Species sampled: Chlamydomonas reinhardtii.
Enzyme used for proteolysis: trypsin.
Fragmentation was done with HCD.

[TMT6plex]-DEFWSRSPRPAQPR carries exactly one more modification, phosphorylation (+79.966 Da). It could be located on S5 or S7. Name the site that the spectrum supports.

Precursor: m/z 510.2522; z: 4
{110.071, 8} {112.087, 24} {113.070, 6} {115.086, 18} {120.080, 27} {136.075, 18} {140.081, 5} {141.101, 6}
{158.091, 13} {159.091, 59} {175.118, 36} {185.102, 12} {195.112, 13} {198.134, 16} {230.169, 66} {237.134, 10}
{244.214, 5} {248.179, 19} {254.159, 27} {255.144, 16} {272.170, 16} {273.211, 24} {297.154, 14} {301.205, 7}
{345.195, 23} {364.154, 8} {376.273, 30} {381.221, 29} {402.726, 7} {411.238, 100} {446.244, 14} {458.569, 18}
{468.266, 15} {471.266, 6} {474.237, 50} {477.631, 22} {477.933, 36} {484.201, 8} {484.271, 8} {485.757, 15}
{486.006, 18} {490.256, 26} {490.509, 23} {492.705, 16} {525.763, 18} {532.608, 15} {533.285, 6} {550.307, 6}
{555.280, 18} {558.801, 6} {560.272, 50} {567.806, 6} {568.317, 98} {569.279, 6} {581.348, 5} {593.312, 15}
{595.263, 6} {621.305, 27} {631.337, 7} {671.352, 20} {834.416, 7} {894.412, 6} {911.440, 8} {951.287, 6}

The site that agrees with b(6)++ at 525.763 and b(5) at 894.412 is S7 and not S5. The modification sits at S7, so the peptide is [TMT6plex]-DEFWSRS[Phospho]PRPAQPR.

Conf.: 0.99
Peak labels:
ion	m/z
y(7)++	411.238
y(5)	568.317
tag ion	230.169
imm(W)	159.091
b(7)-H3PO4++	560.272
b(2)	474.237
y(1)	175.118
imm(F)	120.080
b(3)	621.305
y(2)-H2O	254.159
imm(R-NH3)	112.087
b(1)	345.195
b(6)++	525.763
parent-H3PO4++++ isotope	486.006
y(2)	272.170
y(2)-NH3	255.144
parent-H3PO4++++	485.757
a(3)	593.312
int. PAQ	297.154
a(2)	446.244
y(1)-NH3	158.091
y(7)-NH3++	402.726
b(5)	894.412
int. PRPAQ	550.307
y(4)	471.266